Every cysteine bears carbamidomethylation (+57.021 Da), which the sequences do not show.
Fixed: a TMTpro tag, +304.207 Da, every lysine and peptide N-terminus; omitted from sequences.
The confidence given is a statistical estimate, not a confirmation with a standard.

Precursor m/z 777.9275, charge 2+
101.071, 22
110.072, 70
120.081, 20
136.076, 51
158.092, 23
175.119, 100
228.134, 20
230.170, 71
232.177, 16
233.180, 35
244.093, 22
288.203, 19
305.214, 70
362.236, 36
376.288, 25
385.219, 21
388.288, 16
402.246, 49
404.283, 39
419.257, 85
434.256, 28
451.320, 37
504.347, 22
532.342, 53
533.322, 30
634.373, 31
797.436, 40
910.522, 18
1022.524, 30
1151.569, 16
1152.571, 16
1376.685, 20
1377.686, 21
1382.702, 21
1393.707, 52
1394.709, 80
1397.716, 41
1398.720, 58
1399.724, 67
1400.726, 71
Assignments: 136.076 (imm(Y)); 158.092 (y(1)-NH3+); 175.119 (y(1)+); 288.203 (y(2)+); 305.214 (intact tag); 376.288 (a(1)+); 385.219 (y(3)-NH3+); 402.246 (y(3)+); 404.283 (b(1)+); 533.322 (b(2)+); 634.373 (b(3)+); 797.436 (b(4)+); 910.522 (b(5)+); 1022.524 (y(8)+); 1151.569 (y(9)+); 1152.571 (y(9)+ iso1)
Top hit: VETYLNENLR (confident)
PTMs: only the fixed ones
Molecular formula: C62[13C]7H112N16[15N]2O22
Calculated monoisotopic mass: 1553.8374 Da
Mass error: +2.0 ppm
Matched intensity: 37%
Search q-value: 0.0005
From protein: Structural maintenance of chromosomes protein 3 (SMC3, Q9UQE7)
Protein's organism: Homo sapiens

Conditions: Sample from Homo sapiens. Sample conditions: strain: PC3; fraction: 8. The proteins had been digested by trypsin. Which instrument and fragmentation? Q Exactive and HCD.